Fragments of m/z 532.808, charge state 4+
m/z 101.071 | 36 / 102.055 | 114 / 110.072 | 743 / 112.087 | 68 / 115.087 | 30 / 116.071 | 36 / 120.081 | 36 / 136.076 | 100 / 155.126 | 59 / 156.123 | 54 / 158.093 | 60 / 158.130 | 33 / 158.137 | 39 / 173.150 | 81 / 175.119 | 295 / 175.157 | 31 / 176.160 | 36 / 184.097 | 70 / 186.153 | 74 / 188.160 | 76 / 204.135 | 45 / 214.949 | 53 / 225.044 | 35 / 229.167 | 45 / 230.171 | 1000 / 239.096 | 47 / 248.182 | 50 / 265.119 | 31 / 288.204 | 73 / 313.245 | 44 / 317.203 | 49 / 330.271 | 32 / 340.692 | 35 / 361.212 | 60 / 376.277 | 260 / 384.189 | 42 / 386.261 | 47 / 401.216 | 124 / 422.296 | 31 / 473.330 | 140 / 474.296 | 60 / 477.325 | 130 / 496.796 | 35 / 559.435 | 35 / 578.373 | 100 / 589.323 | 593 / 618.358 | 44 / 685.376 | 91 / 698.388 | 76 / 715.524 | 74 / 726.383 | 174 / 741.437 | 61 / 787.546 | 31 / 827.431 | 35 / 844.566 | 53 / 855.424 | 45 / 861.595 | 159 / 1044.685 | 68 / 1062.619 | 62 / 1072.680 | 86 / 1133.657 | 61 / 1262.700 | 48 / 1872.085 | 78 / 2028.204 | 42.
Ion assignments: 175.119 -> y1, 401.216 -> y3, 685.376 -> y5, 317.203 -> b1, 787.546 -> b3, 844.566 -> b4, 1072.680 -> b5, 158.093 -> y1-NH3, 384.189 -> y3-NH3, 1044.685 -> a5, 101.071 -> imm(Q), 102.055 -> imm(E), 112.087 -> imm(R-NH3), 230.171 -> intact tag
Top hit: [+229.1629]-SIK[+229.1629]GK[+100.0160]LEEQRPER
Reliability: possible

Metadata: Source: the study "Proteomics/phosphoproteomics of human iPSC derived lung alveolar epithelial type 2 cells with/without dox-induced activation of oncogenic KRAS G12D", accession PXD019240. Derived from Homo sapiens. Sample details: strain: iPSC line with NKX2-1 GFP and SFTPC tdTomato reporters; material: iPSC-derived alveolar epithelial type 2 cells; genotype: doxycycline-inducible KRAS G12D in AAVS1; extract: whole proteome; tmt mix: doxycycline vs vehicle. The digestion used trypsin. Instrument: Q Exactive HF-X. Fragment peaks have been charge-reduced to 1+ wherever their charge could be determined.